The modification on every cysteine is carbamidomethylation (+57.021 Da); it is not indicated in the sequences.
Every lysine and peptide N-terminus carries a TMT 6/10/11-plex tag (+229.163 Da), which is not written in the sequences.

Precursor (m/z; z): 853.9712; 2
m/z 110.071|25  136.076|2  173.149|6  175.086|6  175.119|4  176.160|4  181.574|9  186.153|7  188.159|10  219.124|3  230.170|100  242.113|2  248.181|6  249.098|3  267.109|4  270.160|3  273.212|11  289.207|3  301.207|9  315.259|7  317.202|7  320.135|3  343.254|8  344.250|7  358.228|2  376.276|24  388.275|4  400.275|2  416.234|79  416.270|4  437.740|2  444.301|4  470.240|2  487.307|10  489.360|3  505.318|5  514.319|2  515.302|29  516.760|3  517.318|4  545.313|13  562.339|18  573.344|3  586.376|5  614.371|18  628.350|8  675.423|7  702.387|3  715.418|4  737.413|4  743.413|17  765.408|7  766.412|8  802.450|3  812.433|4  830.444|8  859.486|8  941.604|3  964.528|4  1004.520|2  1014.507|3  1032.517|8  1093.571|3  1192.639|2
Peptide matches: {"ADVVESW(+15.99)IGEK": "90%"}
Backbone bonds with an ion: 10 of 10
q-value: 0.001
Observed mass: 1705.928 Da
Peaks accounted for: 230.170 tag ion, 273.212 a1, 301.207 b1, 376.276 y1, 416.234 b2, 487.307 a3, 505.318 y2, 515.302 b3, 545.313 y3-NH3, 562.339 y3, 586.376 a4, 614.371 b4, 675.423 y4, 715.418 a5, 743.413 b5, 802.450 a6, 812.433 b6-H2O, 830.444 b6, 859.486 y5-H2O, 964.528 y6, 1004.520 a7, 1014.507 b7-H2O, 1032.517 b7, 1093.571 y7, 1192.639 y8

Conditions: Organism(s): Mus musculus. Experimental condition: strain: C57BL/6J background; material: hippocampus; time: postnatal day 20; extract: total proteome (phospho-enrichment flow-through), high-pH reversed-phase fraction; tmt mix: 5 control and 5 Ndr1/2 double knockout hippocampi; fraction: high-pH fraction 4. The proteins had been digested by trypsin. Acquired on Orbitrap Eclipse with HCD.